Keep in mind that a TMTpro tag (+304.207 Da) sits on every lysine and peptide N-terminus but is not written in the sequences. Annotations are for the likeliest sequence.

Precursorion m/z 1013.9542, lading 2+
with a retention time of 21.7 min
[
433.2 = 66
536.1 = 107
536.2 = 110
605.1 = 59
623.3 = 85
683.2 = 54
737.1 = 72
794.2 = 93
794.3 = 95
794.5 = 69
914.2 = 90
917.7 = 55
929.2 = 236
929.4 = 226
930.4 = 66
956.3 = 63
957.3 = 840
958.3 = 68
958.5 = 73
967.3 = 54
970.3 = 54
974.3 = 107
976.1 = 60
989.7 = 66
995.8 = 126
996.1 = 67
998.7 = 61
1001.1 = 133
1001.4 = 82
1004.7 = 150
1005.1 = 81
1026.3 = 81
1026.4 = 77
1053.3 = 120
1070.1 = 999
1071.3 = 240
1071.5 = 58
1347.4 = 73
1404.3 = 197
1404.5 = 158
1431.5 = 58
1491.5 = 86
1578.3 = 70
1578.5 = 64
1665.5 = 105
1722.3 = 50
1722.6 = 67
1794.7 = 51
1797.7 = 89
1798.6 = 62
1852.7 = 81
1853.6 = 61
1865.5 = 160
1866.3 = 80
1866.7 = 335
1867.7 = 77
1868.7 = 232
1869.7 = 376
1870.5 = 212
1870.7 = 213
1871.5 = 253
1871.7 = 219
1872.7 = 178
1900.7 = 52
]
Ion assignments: y(5) at 433.2 | y(7) at 683.2 | y(10) at 914.2 | y(11) at 1001.1 | y(12) at 1070.1 | y(15) at 1347.4 | y(16) at 1404.3 | y(17) at 1491.5 | y(18) at 1578.3 | y(19) at 1665.5 | b(3) at 536.2 | b(4) at 623.3 | b(6) at 737.1 | b(7) at 794.3 | b(8) at 957.3 | b(9) at 1026.3 | b(14) at 1431.5 | b(19) at 1852.7 | y(12)-NH3 at 1053.3 | b(4)-H2O at 605.1 | a(8) at 929.2 | prec-H2O 2+ at 1004.7 | b(8) iso1 at 958.3 | y(12) iso1 at 1071.3 | b(19) iso1 at 1853.6
Assignment: GSSSGGGYS[Dehydrated]SGSSSYGSGGR - fair, 80%
Precursor neutral mass: 2025.894 Da

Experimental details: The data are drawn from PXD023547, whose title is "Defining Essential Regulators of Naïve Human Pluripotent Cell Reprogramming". The sample was obtained from Homo sapiens. Sample conditions: material: pluripotent stem cell chromatin; extract: anti-PCGF3+5 chromatin immunoprecipitation (RIME). enzyme=trypsin. The peptide ions were fragmented by CID; the mass spectrometer was Orbitrap Fusion Lumos. Fragment masses are of low resolution, good to about 0.5 m/z.